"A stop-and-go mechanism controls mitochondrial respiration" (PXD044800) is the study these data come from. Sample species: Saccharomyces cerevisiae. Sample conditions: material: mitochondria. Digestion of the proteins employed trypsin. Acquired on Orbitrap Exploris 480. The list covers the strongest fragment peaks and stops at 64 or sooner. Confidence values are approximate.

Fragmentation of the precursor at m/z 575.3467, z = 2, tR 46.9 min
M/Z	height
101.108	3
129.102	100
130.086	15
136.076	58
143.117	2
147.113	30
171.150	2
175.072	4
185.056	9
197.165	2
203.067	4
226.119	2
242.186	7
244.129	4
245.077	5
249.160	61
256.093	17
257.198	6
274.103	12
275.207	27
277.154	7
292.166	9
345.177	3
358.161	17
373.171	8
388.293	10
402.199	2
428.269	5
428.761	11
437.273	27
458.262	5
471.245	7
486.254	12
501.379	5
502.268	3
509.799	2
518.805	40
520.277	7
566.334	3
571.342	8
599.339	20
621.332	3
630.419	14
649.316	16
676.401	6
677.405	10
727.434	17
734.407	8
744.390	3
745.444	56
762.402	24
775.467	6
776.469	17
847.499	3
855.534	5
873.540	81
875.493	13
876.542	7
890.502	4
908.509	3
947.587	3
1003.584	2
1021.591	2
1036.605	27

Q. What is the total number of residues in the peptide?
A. Number of residues: 9.

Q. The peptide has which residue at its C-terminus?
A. K, that is, lysine.

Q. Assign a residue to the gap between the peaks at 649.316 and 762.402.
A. Measured gap 113.086 versus residue mass 113.084: a match to leucine or isoleucine (L/I).

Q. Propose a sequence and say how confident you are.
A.
#1 LYKDEIIKK [high]

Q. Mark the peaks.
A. 101.11 -> imm K, 129.10 -> y1-18, 130.09 -> y1-17, 136.08 -> imm Y, 147.11 -> y1, 242.19 -> internal IK, 244.13 -> internal KD, 245.08 -> internal DE, 249.16 -> a2, 257.20 -> y2-18, 275.21 -> y2, 277.15 -> b2, 292.17 -> internal YK, 358.16 -> internal DEI, 373.17 -> internal KDE, 388.29 -> y3, 428.27 -> y7-18^2+, 428.76 -> y7-17^2+, 437.27 -> y7^2+, 471.25 -> internal DEII, 486.25 -> internal KDEI, 501.38 -> y4, 502.27 -> b4-18, 509.80 -> y8-18^2+, 518.81 -> y8^2+, 520.28 -> b4, 630.42 -> y5, 649.32 -> b5, 727.43 -> y6-18, 734.41 -> a6, 744.39 -> b6-18, 745.44 -> y6, 762.40 -> b6, 855.53 -> y7-18, 873.54 -> y7, 875.49 -> b7, 1003.58 -> b8, 1036.61 -> y8

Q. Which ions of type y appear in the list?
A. y1, y2, y3, y4, y5, y6, y7 and y8.

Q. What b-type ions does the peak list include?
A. b2, b4, b5, b6, b7 and b8.

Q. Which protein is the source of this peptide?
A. Dihydrolipoyllysine-residue succinyltransferase component of 2-oxoglutarate dehydrogenase complex, mitochondrial (KGD2, P19262), residues 278 to 286.

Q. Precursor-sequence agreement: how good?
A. The calculated m/z equals 575.3475; accordingly, the error equals -1.4 ppm.